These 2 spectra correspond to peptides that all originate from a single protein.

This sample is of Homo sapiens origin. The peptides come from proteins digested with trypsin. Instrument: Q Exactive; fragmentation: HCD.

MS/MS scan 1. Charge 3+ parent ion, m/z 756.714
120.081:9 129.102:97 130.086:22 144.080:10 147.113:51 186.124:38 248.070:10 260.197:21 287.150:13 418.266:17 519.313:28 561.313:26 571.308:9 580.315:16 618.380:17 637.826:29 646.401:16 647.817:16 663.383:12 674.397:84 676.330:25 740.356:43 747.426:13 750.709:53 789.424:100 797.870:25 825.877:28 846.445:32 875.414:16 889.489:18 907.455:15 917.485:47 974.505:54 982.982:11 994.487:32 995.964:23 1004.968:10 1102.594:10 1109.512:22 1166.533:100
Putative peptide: FRVSAIN(+0.98)GAGKGDSC(+57.02)EVTGTIK 0.99
Ions assigned:
ion	m/z
y(1)	147.113
y(2)	260.197
y(4)	418.266
y(5)	519.313
y(6)	618.380
y(7)	747.426
y(8)	907.455
y(9)	994.487
y(10)	1109.512
y(11)	1166.533
y(12)++	647.817
y(13)++	676.330
y(15)++	740.356
y(16)++	797.870
y(20)++	982.982
b(5)	561.313
b(6)	674.397
b(7)	789.424
b(8)	846.445
b(9)	917.485
b(10)	974.505
b(11)	1102.594
b(12)++	580.315
b(13)++	637.826
b(16)++	825.877
b(17)++	875.414
b(20)++	1004.968
y(1)-H2O	129.102
y(1)-NH3	130.086
b(2)-NH3	287.150
b(2)-NH3++	144.080
b(12)-H2O++	571.308
b(20)-H2O++	995.964
a(6)	646.401
a(9)	889.489
prec-H2O+++	750.709
internal GK	186.124
internal SC(+57.02)	248.070
immonium F	120.081

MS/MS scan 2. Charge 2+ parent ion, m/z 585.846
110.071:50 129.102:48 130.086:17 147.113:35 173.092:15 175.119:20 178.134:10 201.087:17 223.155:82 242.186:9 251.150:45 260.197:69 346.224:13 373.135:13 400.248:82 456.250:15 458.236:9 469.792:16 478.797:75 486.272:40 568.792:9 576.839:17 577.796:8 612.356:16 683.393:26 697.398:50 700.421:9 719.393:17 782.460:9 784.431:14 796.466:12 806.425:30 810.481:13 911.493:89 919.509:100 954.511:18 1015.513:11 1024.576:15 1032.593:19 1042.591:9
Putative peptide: VN(+0.98)SRPIKDLK 0.95
Ions assigned:
ion	m/z
y(1)	147.113
y(2)	260.197
y(8)++	478.797
b(4)	458.236
b(7)	796.466
b(8)	911.493
b(8)++	456.250
b(9)	1024.576
y(1)-H2O	129.102
y(1)-NH3	130.086
y(2)-H2O	242.186
y(8)-H2O++	469.792
prec-H2O++	576.839

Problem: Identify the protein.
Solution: Titin (TTN, Q8WZ42).